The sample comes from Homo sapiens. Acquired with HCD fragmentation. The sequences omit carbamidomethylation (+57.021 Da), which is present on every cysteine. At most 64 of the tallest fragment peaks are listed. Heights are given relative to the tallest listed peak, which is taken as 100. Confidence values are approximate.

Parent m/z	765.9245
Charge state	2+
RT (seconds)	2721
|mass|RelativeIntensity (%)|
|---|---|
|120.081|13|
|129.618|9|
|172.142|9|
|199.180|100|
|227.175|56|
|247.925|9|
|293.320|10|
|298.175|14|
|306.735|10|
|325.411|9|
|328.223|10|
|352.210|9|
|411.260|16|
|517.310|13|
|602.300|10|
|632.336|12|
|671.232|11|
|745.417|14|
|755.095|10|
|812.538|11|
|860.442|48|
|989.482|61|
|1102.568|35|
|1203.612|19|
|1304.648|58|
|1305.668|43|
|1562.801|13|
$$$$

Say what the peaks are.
{"517.310": "y4", "632.336": "y5 +D", "745.417": "y6 +L", "860.442": "y7 +D", "989.482": "y8 +E", "1102.568": "y9 +I", "1203.612": "y10 +T", "602.300": "y10 2+", "1304.648": "y11 +T", "227.175": "b2 +IL", "328.223": "b3 +T", "411.260": "b4-H2O", "199.180": "a2"}

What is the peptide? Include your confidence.
1) ILTTIEDLDQKKN	99%

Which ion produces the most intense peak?
The signal at m/z 199.180 corresponds to a2, namely the first 2 residues (IL), charge 1+, minus CO.

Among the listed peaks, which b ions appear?
b2 and b3.